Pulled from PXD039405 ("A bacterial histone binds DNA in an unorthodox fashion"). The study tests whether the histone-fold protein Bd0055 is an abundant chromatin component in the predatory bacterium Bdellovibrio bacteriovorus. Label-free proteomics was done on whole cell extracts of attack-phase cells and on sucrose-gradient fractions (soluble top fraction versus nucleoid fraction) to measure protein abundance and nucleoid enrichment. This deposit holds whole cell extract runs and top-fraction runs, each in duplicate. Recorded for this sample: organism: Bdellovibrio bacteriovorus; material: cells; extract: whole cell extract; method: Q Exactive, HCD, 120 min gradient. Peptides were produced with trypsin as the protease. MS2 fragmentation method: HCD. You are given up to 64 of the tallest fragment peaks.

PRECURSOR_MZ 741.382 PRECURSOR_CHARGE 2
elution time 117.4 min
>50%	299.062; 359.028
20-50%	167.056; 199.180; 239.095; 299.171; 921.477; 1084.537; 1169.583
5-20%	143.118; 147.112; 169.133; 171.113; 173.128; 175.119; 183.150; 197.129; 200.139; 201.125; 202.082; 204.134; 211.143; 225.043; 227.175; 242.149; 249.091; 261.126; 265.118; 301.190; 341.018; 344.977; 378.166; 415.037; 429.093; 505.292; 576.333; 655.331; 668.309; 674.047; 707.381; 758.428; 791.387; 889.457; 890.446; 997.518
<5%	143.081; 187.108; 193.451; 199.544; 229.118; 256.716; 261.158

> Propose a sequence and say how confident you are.
GLQVYDVMATTVGK (0.90)

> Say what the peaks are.
299.171 → b3
1084.537 → y10
921.477 → y9
143.118 → a2
707.381 → y7
171.113 → b2
147.112 → y1
204.134 → y2
576.333 → y6
378.166 → int(VYD)
505.292 → y5
187.108 → y2-NH3

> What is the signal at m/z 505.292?
The peak at m/z 505.292 is y5: the last 5 residues (TTVGK), charge 1+.

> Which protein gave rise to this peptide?
Aerobactin siderophore biosynthesis protein iucA (iucA, Q6MMQ0, Bdellovibrio bacteriovorus), residues 301 to 314.